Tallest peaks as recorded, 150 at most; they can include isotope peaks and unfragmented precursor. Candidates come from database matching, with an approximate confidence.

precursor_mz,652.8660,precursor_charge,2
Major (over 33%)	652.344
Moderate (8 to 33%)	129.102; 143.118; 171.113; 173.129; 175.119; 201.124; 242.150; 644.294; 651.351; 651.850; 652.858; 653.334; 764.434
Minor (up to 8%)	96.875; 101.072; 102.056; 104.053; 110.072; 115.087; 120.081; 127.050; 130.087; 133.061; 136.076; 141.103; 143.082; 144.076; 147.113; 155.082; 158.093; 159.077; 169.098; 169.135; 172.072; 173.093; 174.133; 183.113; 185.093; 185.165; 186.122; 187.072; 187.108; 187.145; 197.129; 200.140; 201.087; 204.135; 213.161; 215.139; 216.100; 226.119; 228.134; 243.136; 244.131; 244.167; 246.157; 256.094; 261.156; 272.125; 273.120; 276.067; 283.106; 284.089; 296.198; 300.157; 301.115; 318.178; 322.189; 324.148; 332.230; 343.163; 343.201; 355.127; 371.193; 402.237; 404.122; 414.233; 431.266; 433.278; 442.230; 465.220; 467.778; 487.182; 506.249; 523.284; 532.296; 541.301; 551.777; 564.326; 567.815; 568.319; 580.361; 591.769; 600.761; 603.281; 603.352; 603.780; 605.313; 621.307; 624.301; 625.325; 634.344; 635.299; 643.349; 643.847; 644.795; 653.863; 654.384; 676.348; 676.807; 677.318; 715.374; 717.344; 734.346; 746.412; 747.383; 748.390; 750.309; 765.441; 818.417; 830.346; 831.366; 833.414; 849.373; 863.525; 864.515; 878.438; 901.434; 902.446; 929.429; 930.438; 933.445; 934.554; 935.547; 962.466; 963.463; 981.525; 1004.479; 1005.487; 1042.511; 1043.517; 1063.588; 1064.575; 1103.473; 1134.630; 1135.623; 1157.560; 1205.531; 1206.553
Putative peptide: VAAEAVLSMTK[Carbamidomethyl]K
Estimated confidence: 75%
Annotated peaks: 147.113 (y1) | 332.230 (y2) | 433.278 (y3) | 564.326 (y4) | 764.434 (y6) | 467.778 (y8²⁺) | 1063.588 (y9) | 532.296 (y9²⁺) | 1134.630 (y10) | 567.815 (y10²⁺) | 171.113 (b2) | 242.150 (b3) | 371.193 (b4) | 442.230 (b5) | 541.301 (b6) | 129.102 (y1-H2O) | 130.087 (y1-NH3) | 523.284 (b6-H2O) | 143.118 (a2) | 343.201 (a4) | 414.233 (a5) | 272.125 (AAE internal) | 300.157 (EAV internal) | 343.163 (AAEA internal) | 102.056 (imm(E)) | 104.053 (imm(M)) | 568.319 (y10²⁺ M+1) | 765.441 (y6 M+1) | 1135.623 (y10 M+1)

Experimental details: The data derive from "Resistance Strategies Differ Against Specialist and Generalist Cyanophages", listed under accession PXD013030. Recorded for this sample: organism: Synechococcus; treatment: cyanophage infection. Protease: trypsin. Acquired on Q Exactive with HCD.